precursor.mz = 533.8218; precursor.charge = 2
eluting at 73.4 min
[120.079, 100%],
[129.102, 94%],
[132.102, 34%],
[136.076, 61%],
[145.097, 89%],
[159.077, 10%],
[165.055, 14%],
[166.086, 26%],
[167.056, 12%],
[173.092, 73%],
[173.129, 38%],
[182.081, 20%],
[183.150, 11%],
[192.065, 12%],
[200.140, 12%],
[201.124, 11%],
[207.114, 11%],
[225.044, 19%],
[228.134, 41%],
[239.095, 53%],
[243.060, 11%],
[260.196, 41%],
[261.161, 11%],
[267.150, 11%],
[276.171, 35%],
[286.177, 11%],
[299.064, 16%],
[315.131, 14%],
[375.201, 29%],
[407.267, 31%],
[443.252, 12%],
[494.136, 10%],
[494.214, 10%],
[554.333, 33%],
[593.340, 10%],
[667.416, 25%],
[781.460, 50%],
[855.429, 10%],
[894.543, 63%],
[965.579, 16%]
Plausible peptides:
* TALNLFFKL (99%)
Modifications: none; Molecular formula: C53H83N11O12; Precursor mass error: +6.4 ppm; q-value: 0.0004; Protein match: Coatomer subunit alpha (COPA, P53621); Residues: 1107-1115; Organism: Homo sapiens
Peak identities: [(120.079, "Imm-F"), (145.097, "a2"), (173.092, "b2"), (894.543, "y7"), (781.460, "y6"), (260.196, "y2"), (228.134, "internal-LN"), (276.171, "internal-FK"), (132.102, "y1"), (554.333, "y4"), (407.267, "y3"), (375.201, "internal-NLF"), (667.416, "y5"), (965.579, "y8"), (200.140, "internal-LN-CO"), (286.177, "b3"), (261.161, "internal-LF")]

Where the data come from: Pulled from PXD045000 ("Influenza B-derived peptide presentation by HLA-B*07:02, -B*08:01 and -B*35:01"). Sample: Homo sapiens. Digestion: none; peptides measured without protease treatment. The mass spectrometer used for acquisition was Q Exactive.